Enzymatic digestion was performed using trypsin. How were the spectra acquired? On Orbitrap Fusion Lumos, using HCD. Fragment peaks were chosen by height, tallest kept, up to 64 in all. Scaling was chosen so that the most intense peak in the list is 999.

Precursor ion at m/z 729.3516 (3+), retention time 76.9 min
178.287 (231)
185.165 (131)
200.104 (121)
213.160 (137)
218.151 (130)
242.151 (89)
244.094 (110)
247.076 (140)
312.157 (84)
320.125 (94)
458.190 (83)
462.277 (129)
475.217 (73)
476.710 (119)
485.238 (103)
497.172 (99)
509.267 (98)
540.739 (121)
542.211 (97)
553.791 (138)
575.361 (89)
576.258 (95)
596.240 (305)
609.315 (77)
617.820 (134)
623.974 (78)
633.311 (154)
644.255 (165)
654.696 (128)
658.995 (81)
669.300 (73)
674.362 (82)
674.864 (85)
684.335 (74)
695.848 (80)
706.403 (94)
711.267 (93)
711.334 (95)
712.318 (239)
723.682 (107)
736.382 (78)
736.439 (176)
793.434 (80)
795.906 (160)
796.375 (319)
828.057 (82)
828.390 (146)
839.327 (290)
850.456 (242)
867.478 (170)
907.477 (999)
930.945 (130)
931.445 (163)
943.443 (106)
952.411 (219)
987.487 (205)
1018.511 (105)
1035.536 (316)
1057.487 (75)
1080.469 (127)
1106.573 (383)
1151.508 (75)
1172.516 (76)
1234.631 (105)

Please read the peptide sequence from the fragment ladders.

The precursor at m/z 729.3516, charge 3+, has a neutral mass of 2185.033 Da.

Take water plus a proton (19.018) as the start and read the y series from the C-terminus:
y2 218.151: +199.133 = maybe A + K; order not shown
y4 462.277: +244.126 = maybe F + P, or L/I + M; order not shown
y5 575.361: +113.084 = L/I
y6 706.403: +131.042 = M
y7 793.434: +87.031 = S
y8 850.456: +57.022 = G
y9 907.477: +57.021 = G
y10 1035.536: +128.059 = Q
y11 1106.573: +71.037 = A
y12 1234.631: +128.058 = Q
Delta mass, final y ion to intact peptide (MH+): 951.41 = a gap, not read here

Series: b; read from: N-terminus; start: a proton (1.007):
b2 247.076: +246.069 = maybe D + M; order not shown
b4 497.172: +250.096 = maybe S + Y; order not shown
b5 596.240: +99.068 = V
b6 711.267: +115.027 = D
b7 839.327: +128.060 = Q
b8 952.411: +113.084 = L/I
b9 1080.469: +128.058 = Q
b10 1151.508: +71.039 = A

Putting the steps together: <gap 246.069><gap 250.096>VDQLQAQGGSML<gap 244.126><gap 199.133>. This is not a full sequence. Each L may be isoleucine.

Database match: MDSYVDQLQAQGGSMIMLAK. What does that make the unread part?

Gap 246.069 -> MD (246.067)
Gap 250.096 -> SY (250.095)
Gap 244.126 -> ML (244.125)
Gap 199.133 -> AK (199.132)
Calculated mass 2185.022 Da; observed 2185.033 Da.

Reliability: very high
Ions assigned: 200.104 = QA internal, 218.151 = y2, 242.151 = QL internal, 244.094 = DQ internal, 247.076 = b2, 462.277 = y4, 485.238 = DQLQ internal, 497.172 = b4, 509.267 = y10-H2O++, 553.791 = y11++, 575.361 = y5, 596.240 = b5, 617.820 = y12++, 674.362 = y13++, 674.864 = y13++ M+1, 706.403 = y6, 711.267 = b6, 723.682 = prec-NH3+++, 793.434 = y7, 795.906 = y15++, 839.327 = b7, 850.456 = y8, 907.477 = y9, 952.411 = b8, 1018.511 = y10-NH3, 1035.536 = y10, 1080.469 = b9, 1106.573 = y11, 1151.508 = b10, 1234.631 = y12